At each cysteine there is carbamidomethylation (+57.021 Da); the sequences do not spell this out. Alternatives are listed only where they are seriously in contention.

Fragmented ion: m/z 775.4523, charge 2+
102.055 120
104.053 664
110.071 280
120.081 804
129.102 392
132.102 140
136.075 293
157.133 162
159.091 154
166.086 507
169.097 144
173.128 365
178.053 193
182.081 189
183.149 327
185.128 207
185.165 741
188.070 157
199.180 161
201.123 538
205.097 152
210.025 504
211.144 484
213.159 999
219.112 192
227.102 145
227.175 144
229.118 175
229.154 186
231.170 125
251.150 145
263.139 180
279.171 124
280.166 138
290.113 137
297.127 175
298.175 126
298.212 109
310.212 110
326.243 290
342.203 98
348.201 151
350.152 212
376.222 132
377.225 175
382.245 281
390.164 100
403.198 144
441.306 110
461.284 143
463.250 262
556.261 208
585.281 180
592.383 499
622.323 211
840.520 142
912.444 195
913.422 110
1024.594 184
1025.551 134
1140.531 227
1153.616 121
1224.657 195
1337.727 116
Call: VILAEN[Deamidated]GFLPIHLL (confidence 90%)
Mods: deamidation on N6 | Precursor mass error: -1.0 ppm | Intensity explained: 34% | Bond coverage: 7 of 13 | Protein: Sodium/potassium-transporting ATPase subunit alpha-1 (ATP1A1, P05023) | Residues the ladder does not order: V1-I2, N6-L9, P10-I11, H12-L13
Annotation:
m/z 102.055: E immonium
m/z 110.071: H immonium
m/z 120.081: F immonium
m/z 132.102: y1
m/z 185.165: a2
m/z 213.159: b2
m/z 227.175: y2-18
m/z 298.212: int(ILA)
m/z 326.243: b3
m/z 348.201: int(PIH)
m/z 382.245: y3
m/z 461.284: int(LPIH)
m/z 592.383: y5
m/z 1024.594: y9
m/z 1153.616: y10
m/z 1224.657: y11
m/z 1337.727: y12

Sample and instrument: Taxonomy: Homo sapiens. Sarkosyl-insoluble filaments were extracted from cortex of individuals with FTLD-TDP Type C and analysed by chymotryptic peptide mass spectrometry. The aim was to identify the proteins that make up the filaments, including ANXA11 together with TDP-43. Runs are STAGE-tip peptide fractions from two individuals. Recorded for this sample: material: prefrontal cortex, sarkosyl-insoluble filament extract; clinical group: FTLD-TDP type C; extract: sarkosyl-insoluble, chymotrypsin digest; fraction: 2. Proteolysis was carried out with chymotrypsin. Spectra were recorded on Q Exactive Plus using HCD fragmentation.